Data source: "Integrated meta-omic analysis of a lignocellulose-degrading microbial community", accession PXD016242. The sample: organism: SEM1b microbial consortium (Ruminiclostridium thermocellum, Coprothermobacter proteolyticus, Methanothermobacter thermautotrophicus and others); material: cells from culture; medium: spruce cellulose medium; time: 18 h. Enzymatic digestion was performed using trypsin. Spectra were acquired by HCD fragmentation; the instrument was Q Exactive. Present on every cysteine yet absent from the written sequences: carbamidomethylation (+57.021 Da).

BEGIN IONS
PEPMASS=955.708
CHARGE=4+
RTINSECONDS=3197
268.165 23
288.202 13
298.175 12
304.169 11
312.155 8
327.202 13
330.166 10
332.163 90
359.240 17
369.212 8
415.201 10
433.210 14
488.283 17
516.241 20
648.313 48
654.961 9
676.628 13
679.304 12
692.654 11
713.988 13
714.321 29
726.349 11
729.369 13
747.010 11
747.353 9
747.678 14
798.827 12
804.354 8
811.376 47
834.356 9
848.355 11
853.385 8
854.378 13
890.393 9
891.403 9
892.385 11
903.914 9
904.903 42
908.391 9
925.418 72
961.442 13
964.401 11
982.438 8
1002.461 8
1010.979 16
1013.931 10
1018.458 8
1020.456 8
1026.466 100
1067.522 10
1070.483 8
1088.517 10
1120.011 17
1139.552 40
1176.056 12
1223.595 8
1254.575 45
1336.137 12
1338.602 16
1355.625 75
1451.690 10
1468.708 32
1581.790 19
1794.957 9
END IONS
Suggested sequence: M[+15.9949]ALTTAEYFAFEHDM[+15.9949]HVLVILTDLTNYCEALR - confident, 99%
Mods: oxidation on M1 and oxidation on M15
Formula: C170H259N41O53S3
Cleavages seen: 17 of 31
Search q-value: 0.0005
Protein match: A-type ATP synthase subunit B (atpB, O27035)
Residues: 232-263
Species: Methanothermobacter thermautotrophicus
Stretches of unproven order: M1-L3, T5-H16, L31-R32
What each peak is: y2 288.202, y3 359.240, y4 488.283, y5 648.313, y6 811.376, y7 925.418, y8 1026.466, y9 1139.552, y10 1254.575, y11 1355.625, y12 1468.708, y13 1581.790, b3 332.163, b4 433.210, b16²⁺ 964.401, b17²⁺ 1013.931, b18²⁺ 1070.483, b18³⁺ 713.988, b19²⁺ 1120.011, b19³⁺ 747.010, y7-NH3 908.391, y11-NH3 1338.602, y12-NH3 1451.690, y12-NH3²⁺ 726.349, b3-CH4SO 268.165, b4-CH4SO 369.212, b4-H2O 415.201, a3 304.169, int LTD-H2O 312.155, int LTD 330.166, b18³⁺ M+1 714.321